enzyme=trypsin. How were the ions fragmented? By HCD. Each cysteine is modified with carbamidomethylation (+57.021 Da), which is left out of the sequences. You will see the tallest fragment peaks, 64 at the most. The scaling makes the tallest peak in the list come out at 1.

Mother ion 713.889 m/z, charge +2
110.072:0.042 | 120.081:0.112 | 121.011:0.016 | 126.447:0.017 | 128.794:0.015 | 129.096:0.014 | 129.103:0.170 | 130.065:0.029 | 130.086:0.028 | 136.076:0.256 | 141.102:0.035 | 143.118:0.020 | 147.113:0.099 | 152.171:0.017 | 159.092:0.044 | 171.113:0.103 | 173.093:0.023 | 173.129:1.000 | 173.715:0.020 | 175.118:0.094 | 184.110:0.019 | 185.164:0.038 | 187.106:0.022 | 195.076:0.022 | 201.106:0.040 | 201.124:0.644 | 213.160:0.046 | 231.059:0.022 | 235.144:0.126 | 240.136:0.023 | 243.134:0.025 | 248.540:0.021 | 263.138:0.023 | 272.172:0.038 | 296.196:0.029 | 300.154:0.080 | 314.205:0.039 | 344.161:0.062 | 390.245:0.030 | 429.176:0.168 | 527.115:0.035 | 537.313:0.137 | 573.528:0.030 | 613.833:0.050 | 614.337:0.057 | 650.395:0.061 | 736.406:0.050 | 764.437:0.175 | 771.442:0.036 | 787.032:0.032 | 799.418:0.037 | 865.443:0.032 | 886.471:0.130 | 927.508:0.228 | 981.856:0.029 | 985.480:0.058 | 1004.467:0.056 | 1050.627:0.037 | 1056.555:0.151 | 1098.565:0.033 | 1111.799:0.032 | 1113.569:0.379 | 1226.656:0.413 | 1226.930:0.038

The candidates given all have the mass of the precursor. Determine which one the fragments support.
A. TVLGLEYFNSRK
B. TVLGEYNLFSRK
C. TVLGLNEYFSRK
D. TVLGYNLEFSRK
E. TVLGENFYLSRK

B; TVLGEYNLFSRK.

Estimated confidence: firm
Peak annotations:
120.081	F immonium
129.103	y1-H2O
130.086	y1-NH3
136.076	Y immonium
143.118	int(LG-CO)
147.113	y1
171.113	int(LG)
173.129	a2
185.164	int(VL-CO)
201.124	b2
213.160	int(VL)
296.196	b3-H2O
300.154	int(LGE)
314.205	b3
390.245	y3
537.313	y4
613.833	y10^2+
614.337	y10^2+ 13C
650.395	y5
764.437	y6
927.508	y7
1056.555	y8
1113.569	y9
1226.656	y10